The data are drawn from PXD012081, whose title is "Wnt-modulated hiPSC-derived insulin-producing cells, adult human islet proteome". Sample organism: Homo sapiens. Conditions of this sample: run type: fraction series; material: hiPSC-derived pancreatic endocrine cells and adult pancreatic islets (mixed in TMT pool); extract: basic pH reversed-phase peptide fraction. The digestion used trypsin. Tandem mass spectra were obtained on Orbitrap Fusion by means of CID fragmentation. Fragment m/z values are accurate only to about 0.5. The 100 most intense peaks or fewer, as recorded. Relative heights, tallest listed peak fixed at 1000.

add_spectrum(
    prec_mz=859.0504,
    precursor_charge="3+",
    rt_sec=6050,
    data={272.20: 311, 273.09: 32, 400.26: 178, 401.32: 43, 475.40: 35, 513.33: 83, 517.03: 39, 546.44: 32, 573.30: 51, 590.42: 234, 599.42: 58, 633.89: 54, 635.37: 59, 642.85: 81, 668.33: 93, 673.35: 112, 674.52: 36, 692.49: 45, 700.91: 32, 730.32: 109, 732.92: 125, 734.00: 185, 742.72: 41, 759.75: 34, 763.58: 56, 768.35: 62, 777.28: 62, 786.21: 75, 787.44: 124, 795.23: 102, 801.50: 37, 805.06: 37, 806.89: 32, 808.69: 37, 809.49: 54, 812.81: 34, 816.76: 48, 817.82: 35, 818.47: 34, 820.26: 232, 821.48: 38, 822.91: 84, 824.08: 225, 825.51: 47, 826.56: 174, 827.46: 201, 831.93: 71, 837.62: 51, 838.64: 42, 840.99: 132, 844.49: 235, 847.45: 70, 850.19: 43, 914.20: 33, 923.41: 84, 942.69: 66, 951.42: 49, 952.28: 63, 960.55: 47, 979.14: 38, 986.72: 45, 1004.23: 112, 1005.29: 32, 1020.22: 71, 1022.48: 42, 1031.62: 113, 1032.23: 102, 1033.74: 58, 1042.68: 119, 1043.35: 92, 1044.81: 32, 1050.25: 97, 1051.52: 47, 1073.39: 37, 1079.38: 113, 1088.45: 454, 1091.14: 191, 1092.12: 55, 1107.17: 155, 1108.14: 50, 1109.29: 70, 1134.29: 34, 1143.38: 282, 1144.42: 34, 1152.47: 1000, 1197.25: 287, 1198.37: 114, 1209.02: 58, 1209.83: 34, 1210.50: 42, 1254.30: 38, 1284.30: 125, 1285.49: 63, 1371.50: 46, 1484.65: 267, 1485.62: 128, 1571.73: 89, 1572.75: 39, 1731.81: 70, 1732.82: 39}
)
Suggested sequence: (tmt)-TGSC(cam)C(cam)GPTFSSLSC(cam)GGGC(cam)LQPR
ID confidence: high, 99%
Also possible: none
Mods: a TMT 6/10/11-plex tag on the N-terminus, carbamidomethylation on C4, carbamidomethylation on C5, carbamidomethylation on C14 and carbamidomethylation on C18
Monoisotopic mass: 2574.1286 Da
Error: +0.3 ppm
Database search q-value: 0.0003
Assigned peaks: 272.20 y2 | 400.26 y3 | 513.33 y4 | 673.35 y5 | 730.32 y6 | 787.44 y7 | 844.49 y8 | 1004.23 y9 | 763.58 y14(2+) | 635.37 b4 | 795.23 b5 | 642.85 b10(2+) | 1371.50 b11 | 1484.65 b12 | 1571.73 b13 | 1731.81 b14 | 923.41 b16(2+) | 1032.23 b18(2+) | 1088.45 b19(2+) | 1152.47 b20(2+) | 827.46 y8-NH3 | 1073.39 y10-H2O | 734.00 b12-H2O(2+) | 1079.38 b19-H2O(2+) | 401.32 y3 M+1 | 674.52 y5 M+1 | 1005.29 y9 M+1 | 1485.62 b12 M+1 | 1572.75 b13 M+1 | 1732.82 b14 M+1